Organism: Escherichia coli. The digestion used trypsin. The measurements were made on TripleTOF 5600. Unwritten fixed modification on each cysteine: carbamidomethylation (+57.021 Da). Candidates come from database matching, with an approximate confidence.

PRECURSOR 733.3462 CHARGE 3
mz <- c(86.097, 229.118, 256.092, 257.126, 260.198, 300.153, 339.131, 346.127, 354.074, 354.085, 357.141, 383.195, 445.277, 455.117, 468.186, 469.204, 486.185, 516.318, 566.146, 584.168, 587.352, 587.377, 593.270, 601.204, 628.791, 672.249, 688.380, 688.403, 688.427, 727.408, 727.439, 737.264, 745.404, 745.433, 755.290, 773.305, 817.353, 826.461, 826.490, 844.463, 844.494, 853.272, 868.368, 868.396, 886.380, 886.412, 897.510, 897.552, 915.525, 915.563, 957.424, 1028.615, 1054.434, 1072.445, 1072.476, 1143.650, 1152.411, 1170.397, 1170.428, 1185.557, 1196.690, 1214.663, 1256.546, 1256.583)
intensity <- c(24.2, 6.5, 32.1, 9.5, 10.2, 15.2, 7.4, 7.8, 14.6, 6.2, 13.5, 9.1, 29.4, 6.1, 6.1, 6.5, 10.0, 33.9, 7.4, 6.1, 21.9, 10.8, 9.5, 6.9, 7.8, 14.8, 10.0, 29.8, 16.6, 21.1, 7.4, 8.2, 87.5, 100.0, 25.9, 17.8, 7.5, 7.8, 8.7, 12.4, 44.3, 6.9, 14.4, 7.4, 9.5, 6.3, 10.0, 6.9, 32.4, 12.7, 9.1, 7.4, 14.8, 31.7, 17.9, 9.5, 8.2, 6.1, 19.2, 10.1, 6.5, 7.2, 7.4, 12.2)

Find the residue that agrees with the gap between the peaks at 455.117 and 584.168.
The observed gap, 129.051, agrees with the residue mass of glutamate (E), 129.043.

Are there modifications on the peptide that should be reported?
Yes. Reportable: phosphorylation on S1.

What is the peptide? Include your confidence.
- S[+79.9663]GETEDATIADLAVGTAAGQIK (0.95)

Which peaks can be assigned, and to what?
260.198 [y2], 445.277 [y4], 516.318 [y5], 587.352 [y6], 688.403 [y7], 745.433 [y8], 844.494 [y9], 915.525 [y10], 1028.615 [y11], 1143.650 [y12], 1214.663 [y13], 354.074 [b3], 455.117 [b4], 584.168 [b5], 1170.428 [b11], 727.408 [y8-H2O], 826.490 [y9-H2O], 897.510 [y10-H2O], 1196.690 [y13-H2O], 256.092 [b3-H3PO4], 357.141 [b4-H3PO4], 486.185 [b5-H3PO4], 566.146 [b5-H2O], 601.204 [b6-H3PO4], 672.249 [b7-H3PO4], 773.305 [b8-H3PO4], 853.272 [b8-H2O], 886.380 [b9-H3PO4], 957.424 [b10-H3PO4], 1072.445 [b11-H3PO4], 1152.411 [b11-H2O], 1185.557 [b12-H3PO4], 1256.546 [b13-H3PO4], 229.118 [internal DL], 257.126 [internal AGQ], 346.127 [internal TED], 86.097 [imm(L/I)]